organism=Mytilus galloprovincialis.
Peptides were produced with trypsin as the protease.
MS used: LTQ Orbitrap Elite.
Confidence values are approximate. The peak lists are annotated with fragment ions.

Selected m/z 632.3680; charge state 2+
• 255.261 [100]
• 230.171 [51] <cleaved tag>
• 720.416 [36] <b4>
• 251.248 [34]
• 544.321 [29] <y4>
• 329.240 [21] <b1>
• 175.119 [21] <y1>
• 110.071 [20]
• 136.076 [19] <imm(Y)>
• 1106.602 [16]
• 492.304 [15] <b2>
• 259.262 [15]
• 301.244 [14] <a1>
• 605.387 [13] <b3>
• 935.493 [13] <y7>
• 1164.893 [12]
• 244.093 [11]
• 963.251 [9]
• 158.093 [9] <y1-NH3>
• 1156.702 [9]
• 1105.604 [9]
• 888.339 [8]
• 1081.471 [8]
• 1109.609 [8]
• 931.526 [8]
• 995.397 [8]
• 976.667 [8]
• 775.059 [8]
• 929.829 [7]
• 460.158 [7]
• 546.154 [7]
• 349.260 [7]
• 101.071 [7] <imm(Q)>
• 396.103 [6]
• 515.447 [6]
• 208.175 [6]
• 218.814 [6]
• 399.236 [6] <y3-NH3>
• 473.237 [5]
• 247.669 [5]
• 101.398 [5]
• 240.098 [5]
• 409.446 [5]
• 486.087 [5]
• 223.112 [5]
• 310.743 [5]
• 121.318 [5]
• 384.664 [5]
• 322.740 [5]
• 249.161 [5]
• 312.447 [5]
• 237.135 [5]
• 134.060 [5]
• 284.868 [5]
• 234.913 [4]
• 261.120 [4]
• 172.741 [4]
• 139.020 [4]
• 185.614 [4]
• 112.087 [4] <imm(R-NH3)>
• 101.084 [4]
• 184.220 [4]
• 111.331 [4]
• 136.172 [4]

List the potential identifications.
[TMT6plex]-VYIDQQIR (95%)